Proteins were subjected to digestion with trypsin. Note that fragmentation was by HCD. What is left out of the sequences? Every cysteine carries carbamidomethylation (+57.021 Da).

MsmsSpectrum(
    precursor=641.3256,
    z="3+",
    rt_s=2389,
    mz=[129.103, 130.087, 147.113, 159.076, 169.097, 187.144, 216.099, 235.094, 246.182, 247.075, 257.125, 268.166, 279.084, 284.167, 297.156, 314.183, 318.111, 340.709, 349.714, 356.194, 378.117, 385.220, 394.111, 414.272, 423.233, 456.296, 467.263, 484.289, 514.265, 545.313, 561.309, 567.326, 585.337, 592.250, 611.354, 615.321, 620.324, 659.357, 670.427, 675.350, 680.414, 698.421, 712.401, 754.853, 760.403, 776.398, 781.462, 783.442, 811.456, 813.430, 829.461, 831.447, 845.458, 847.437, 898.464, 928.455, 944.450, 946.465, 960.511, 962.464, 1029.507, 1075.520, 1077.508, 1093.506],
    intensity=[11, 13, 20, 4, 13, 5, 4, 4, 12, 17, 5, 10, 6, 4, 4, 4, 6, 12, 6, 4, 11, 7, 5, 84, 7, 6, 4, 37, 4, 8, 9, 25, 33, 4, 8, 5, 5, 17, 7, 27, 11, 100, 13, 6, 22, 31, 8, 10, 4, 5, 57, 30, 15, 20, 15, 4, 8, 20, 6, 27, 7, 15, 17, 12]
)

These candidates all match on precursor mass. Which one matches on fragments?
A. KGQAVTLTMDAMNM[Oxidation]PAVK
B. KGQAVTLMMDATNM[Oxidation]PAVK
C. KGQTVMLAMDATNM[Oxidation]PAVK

B
b and y ions with a match: 12 for A, 19 for B and 14 for C.

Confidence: probable, 85%
Lower-ranked matches: KGQAVTLM[Oxidation]MDATNMPAVK - outside chance, 10%
Ions assigned (first sequence):
y1-18	129.103
y1-17	130.087
y1	147.113
b2-17	169.097
TN internal	216.099
y2	246.182
MD internal	247.075
GQA internal	257.125
PAV internal	268.166
b6-18^2	284.167
b3-17	297.156
b3	314.183
MDA internal	318.111
b7-18^2	340.709
b7^2	349.714
GQAV internal	356.194
MMD internal	378.117
b4	385.220
y4	414.272
a5	456.296
b5-17	467.263
b5	484.289
y5	561.309
b6-18	567.326
b6	585.337
y6-64	611.354
a7	670.427
y6	675.350
b7-18	680.414
b7	698.421
y7-64	712.401
b14^2	754.853
y7	776.398
y8-64	783.442
b8-18	811.456
b8	829.461
y8	847.437
y9-64	898.464
y9-18	944.450
b9	960.511
y9	962.464
y10-64	1029.507
b10	1075.520
y10	1093.506